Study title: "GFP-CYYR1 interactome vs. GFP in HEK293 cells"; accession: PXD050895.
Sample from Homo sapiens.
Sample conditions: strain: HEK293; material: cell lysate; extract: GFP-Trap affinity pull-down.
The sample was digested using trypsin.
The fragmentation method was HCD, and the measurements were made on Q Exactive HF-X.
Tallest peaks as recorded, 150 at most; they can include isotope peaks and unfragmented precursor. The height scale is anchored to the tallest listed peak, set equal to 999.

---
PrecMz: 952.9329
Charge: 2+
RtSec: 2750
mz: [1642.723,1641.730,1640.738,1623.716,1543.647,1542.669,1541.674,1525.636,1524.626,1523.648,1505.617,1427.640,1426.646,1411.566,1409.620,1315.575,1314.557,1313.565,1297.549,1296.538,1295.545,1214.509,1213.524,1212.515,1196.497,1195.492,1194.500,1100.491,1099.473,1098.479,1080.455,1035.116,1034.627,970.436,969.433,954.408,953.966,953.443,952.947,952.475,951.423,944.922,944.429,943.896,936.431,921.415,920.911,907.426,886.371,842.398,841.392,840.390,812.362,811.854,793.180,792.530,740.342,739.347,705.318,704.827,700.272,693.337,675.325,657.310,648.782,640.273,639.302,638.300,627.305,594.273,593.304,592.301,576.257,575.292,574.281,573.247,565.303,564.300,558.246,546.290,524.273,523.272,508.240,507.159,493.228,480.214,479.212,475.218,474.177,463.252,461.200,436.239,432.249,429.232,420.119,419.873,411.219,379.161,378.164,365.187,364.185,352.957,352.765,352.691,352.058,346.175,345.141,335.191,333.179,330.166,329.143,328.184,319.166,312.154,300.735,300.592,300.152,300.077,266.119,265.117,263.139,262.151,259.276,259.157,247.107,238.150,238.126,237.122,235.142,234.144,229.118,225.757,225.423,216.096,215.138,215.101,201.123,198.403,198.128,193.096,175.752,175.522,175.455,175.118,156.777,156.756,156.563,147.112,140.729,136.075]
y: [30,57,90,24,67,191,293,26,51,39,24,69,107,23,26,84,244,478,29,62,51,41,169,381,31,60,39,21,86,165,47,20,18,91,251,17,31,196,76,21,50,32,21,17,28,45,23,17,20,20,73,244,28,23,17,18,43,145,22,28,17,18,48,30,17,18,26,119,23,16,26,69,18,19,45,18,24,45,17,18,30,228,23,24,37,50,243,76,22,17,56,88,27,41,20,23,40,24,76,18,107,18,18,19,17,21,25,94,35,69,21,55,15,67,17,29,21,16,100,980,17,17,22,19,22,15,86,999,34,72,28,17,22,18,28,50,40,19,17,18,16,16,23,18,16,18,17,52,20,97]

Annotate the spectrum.
136.075  Imm-Y
147.112  y1
201.123  int. DL-CO
215.101  int. VD
215.138  int. LT
216.096  int. TN
229.118  int. DL
234.144  y2
235.142  int. YV-CO
237.122  a2
238.126  a2 iso1
247.107  b2-H2O
263.139  int. YV
265.117  b2
266.119  b2 iso1
312.154  int. DLT-H2O
328.184  int. VDL
330.166  int. DLT
335.191  y3
345.141  int. TNE
346.175  b3-H2O
364.185  b3
365.187  b3 iso1
378.164  int. YVD
429.232  int. VDLT
436.239  y4
461.200  b4-H2O
474.177  int. TNEE
479.212  b4
480.214  b4 iso1
523.272  y5
524.273  y5 iso1
564.300  a5
565.303  a5 iso1
574.281  b5-H2O
592.301  b5
593.304  b5 iso1
638.300  y6
639.302  y6 iso1
675.325  b6-H2O
693.337  b6
704.827  y13-H2O++
705.318  y13-NH3++
739.347  y7
812.362  y15-NH3++
840.390  y8
841.392  y8 iso1
842.398  y8 iso2
936.431  b8
969.433  y9
970.436  y9 iso1
1080.455  y10-H2O
1098.479  y10
1099.473  y10 iso1
1194.500  y11-H2O
1195.492  y11-NH3
1196.497  y11-NH3 iso1
1212.515  y11
1213.524  y11 iso1
1295.545  y12-H2O
1296.538  y12-NH3
1297.549  y12-NH3 iso1
1313.565  y12
1409.620  y13-NH3
1426.646  y13
1427.640  y13 iso1
1541.674  y14
1542.669  y14 iso1
1623.716  y15-NH3
1640.738  y15
1641.730  y15 iso1
1642.723  y15 iso2

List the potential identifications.
TYVDLTNEETTDSTTSK (0.99)

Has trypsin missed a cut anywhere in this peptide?
Missed cleavages: none.

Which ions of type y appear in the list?
y1, y2, y3, y4, y5, y6, y7, y8, y9, y10, y11, y12, y13, y14 and y15.